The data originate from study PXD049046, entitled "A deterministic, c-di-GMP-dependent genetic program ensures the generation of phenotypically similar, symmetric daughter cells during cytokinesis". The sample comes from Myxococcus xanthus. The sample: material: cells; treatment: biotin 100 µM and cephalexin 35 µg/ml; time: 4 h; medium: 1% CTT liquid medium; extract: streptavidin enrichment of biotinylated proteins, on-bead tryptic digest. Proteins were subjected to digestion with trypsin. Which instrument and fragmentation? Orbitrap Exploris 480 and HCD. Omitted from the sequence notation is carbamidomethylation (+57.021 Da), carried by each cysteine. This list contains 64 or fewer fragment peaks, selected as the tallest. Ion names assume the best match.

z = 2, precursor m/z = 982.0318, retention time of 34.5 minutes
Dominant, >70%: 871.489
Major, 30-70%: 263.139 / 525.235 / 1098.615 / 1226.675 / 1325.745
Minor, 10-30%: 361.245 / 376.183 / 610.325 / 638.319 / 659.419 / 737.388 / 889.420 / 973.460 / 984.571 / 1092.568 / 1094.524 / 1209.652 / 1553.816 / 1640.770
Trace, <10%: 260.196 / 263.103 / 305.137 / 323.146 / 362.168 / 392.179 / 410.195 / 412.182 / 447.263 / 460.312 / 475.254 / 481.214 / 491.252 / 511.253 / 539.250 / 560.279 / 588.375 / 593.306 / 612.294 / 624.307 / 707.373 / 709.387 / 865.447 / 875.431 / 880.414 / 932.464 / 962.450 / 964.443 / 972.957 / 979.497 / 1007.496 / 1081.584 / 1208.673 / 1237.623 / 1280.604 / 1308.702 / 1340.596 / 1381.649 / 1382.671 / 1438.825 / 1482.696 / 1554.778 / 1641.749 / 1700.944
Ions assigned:
  871.489 y8
  1325.745 y12
  525.235 b4
  1098.615 y10
  1226.675 y11
  263.139 b2
  1209.652 y11-NH3
  984.571 y9
  638.319 b5
  610.325 a5
  361.245 y3
  737.388 b6
  1092.568 b9
  659.419 y6
  475.254 int(VFDI)
  460.312 y4
  511.253 int(PDAQV)
  1438.825 y13
  1208.673 y11-H2O
  979.497 b8
  1700.944 y15
  412.182 int(PDAQ)
  865.447 b7
  1081.584 y10-NH3
  962.450 b8-NH3
  588.375 y5
  263.103 int(FD)
  260.196 y2
  1308.702 y12-NH3
Hits:
1. YVFDIVQNLPDAQVTLK 99%
Mods: none
Chemical formula: C91H143N21O27
Monoisotopic mass: 1962.0462 Da
Intensity explained: 69%
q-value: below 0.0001
Measured neutral mass: 1962.049 Da
Probable co-eluting peptide: NAHSATTWSGQYVGGAEAR, charge 2, m/z 981.95; its peaks: b3 323.146, b5 481.214, y6 560.279, y10 1007.496, y11 1094.524, y12 1280.604, y13 1381.649, y14 1482.696, y16 1640.770